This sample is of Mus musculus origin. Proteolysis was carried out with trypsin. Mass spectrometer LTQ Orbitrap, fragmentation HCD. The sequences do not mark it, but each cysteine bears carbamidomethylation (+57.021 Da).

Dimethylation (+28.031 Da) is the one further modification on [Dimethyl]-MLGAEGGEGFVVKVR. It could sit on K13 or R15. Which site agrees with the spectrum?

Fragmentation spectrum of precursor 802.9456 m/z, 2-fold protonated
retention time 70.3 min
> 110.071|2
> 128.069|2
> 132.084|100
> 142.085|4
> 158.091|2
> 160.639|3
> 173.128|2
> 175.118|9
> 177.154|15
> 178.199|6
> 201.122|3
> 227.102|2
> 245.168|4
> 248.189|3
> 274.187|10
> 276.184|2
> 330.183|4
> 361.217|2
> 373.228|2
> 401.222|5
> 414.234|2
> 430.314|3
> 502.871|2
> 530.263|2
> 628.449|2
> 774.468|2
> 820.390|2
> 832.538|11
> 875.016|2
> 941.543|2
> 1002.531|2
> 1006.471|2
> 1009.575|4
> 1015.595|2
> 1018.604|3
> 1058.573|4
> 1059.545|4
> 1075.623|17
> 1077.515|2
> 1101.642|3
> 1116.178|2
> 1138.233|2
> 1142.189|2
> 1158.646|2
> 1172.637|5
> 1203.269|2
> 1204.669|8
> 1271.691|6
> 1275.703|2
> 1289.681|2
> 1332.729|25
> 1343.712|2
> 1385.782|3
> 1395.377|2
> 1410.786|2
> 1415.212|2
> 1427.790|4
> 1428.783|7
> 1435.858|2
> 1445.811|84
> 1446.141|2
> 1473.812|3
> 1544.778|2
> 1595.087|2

Agreement with y1 at 175.118 and y2 at 274.187 is found for K13 but not for R15. The modification is located at K13, i.e. [Dimethyl]-MLGAEGGEGFVVK[Dimethyl]VR.

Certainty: fairly high
Matched peaks:
* 132.084 = a1
* 158.091 = y1-NH3
* 175.118 = y1
* 245.168 = a2
* 274.187 = y2
* 330.183 = b3
* 373.228 = a4
* 401.222 = b4
* 430.314 = y3
* 530.263 = b5
* 628.449 = y5
* 832.538 = y7
* 1018.604 = y9
* 1075.623 = y10
* 1204.669 = y11
* 1275.703 = y12
* 1332.729 = y13
* 1427.790 = y14-H2O
* 1428.783 = y14-NH3
* 1445.811 = y14